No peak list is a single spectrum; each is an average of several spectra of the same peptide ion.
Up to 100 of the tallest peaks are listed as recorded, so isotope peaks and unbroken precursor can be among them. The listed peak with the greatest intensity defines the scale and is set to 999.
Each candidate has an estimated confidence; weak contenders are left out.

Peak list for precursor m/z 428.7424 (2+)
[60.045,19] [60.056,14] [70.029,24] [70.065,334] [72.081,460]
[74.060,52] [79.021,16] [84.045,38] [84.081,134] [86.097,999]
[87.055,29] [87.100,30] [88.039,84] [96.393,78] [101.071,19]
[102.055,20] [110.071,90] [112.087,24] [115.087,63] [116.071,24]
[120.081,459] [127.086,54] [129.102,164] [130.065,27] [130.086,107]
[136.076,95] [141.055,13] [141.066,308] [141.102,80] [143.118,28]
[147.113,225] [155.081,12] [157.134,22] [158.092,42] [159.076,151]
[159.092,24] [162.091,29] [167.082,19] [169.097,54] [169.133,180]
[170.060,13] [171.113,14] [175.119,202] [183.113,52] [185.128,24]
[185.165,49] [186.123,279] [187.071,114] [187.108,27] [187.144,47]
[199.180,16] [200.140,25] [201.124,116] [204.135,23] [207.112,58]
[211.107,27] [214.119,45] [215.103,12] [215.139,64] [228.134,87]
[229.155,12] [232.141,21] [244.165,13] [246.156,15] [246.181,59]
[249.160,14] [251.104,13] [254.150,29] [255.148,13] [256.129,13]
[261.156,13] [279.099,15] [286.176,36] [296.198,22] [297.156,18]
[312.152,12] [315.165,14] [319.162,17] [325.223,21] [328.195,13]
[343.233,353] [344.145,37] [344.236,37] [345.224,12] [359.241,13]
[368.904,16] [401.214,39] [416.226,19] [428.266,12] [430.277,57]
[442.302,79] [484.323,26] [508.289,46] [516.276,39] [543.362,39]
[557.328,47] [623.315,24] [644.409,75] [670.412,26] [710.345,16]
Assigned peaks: {"147.113": "y(1) +K", "246.181": "y(2) +V", "343.233": "y(3) +P", "442.302": "y(4) +V", "557.328": "y(5) +N(deam)", "670.412": "y(6) +L", "187.071": "b(2) +AD", "129.102": "y(1)-H2O", "130.086": "y(1)-NH3", "229.155": "y(2)-NH3", "325.223": "y(3)-H2O", "159.076": "a(2)", "187.108": "internal N(deam)V-CO", "215.103": "internal N(deam)V", "296.198": "internal VPV", "312.152": "internal N(deam)VP", "344.145": "internal DLN(deam)", "70.065": "P immonium", "72.081": "V immonium", "84.081": "K-NH3 immonium", "86.097": "L/I immonium", "88.039": "D immonium", "87.100": "L/I immonium isotope", "344.236": "y(3) isotope"}
Call: ADLN(deam)VPVK (0.99)
Mods: deamidation on N4 | Calculated monoisotopic mass: 855.4702 Da | Intensity explained: 48% | Backbone bonds with an ion: 6 of 7 | Order taken from the database: A1-D2

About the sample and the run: This one is from Escherichia coli. Fragmentation was carried out by HCD.